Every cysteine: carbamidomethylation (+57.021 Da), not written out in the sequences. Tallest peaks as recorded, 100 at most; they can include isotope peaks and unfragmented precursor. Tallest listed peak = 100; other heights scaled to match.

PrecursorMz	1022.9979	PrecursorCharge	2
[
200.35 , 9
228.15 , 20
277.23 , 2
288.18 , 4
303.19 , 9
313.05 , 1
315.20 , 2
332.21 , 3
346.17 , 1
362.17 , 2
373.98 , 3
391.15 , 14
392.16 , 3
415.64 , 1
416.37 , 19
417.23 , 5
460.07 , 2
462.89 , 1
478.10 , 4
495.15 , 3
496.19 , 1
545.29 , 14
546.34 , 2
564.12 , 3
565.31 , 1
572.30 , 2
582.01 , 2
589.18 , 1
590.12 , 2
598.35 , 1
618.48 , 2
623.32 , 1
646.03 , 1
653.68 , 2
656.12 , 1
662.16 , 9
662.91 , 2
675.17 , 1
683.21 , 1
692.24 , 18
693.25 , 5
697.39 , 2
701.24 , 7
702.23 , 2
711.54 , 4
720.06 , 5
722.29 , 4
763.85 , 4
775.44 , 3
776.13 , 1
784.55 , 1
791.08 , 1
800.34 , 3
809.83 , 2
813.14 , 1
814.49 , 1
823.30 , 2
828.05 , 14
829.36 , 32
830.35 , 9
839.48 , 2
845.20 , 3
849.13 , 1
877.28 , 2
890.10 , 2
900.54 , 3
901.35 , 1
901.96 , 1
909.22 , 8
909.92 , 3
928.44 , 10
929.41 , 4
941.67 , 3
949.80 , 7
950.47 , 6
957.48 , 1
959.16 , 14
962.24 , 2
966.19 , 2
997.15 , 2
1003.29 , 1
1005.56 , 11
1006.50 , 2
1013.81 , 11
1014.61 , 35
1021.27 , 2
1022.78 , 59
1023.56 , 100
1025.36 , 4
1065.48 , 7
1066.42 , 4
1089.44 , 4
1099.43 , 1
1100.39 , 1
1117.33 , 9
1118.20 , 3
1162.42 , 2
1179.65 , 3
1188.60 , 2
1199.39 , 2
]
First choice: NLYSEDSGNHVHFEIRK
Conf.: firm, 99%
Explained intensity: 39%
Bonds covered: 13 of 16
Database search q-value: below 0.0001
Species: Bacillus subtilis
Observed mass: 2043.981 Da
Stretches of unproven order: N1-L2, S7-G8, R16-K17
Annotation:
y2	303.19
y3	416.37
y4	545.29
y5	692.24
y6	829.36
y7	928.44
y8	1065.48
y9	1179.65
y12 2+	720.06
y14 2+	828.05
b2	228.15
b3	391.15
b4	478.10
b6	722.29
b10	1117.33
y13-H2O 2+	775.44
y15-H2O 2+	900.54
b4-H2O	460.07
b5-H2O	589.18
b9-H2O	962.24
b10-H2O	1099.43
b11-NH3	1199.39
p-H2O 2+	1013.81
b3 M+1	392.16
y3 M+1	417.23
y4 M+1	546.34
y5 M+1	693.25
y6 M+1	830.35
y7 M+1	929.41
y8 M+1	1066.42
b10 M+1	1118.20

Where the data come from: The sample under study is from Bacillus subtilis subsp. subtilis NCIB 3610 = ATCC 6051 = DSM 10. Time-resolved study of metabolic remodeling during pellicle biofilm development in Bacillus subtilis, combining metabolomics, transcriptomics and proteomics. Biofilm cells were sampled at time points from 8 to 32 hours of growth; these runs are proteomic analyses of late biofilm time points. Sample conditions: strain: NCIB 3610; material: pellicle biofilm cells; time: 32 h. Proteolysis was carried out with trypsin. Fragmentation type: HCD. Fragments were measured at unit resolution, so match them within 0.5 m/z.